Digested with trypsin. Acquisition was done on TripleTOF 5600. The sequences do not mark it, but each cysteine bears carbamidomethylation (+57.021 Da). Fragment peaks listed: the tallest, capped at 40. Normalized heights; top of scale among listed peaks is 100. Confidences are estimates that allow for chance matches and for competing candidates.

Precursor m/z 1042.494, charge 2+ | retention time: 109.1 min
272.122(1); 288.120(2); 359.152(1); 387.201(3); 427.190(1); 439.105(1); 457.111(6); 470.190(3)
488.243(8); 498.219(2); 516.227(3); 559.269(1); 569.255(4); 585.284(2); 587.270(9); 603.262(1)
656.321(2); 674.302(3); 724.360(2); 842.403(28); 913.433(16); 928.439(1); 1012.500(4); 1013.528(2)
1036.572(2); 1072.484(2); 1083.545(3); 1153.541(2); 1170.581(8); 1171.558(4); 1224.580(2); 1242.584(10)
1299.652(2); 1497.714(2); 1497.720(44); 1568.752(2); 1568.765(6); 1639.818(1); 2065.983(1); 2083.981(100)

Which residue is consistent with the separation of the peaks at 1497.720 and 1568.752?
The spacing comes out at 71.032. That corresponds to alanine (A), residue mass 71.037.

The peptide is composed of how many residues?
21 residues long.

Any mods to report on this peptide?
No modifications to list.

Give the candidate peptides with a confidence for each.
  EVSEAAPTESAVAPAADTPDR: 0.99

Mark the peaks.
y3	387.201
y4	488.243
y5	603.262
y6	674.302
y8	842.403
y9	913.433
y10	1012.500
y11	1083.545
y12	1170.581
y15	1497.720
y16	1568.752
y17	1639.818
y19++	928.439
b5	516.227
b6	587.270
b11	1072.484
b12	1171.558
b13	1242.584
b4-H2O	427.190
b5-H2O	498.219
b6-H2O	569.255
b12-H2O	1153.541
b13-H2O	1224.580
a6	559.269
p	2083.981
internal EAA	272.122
internal SEA	288.120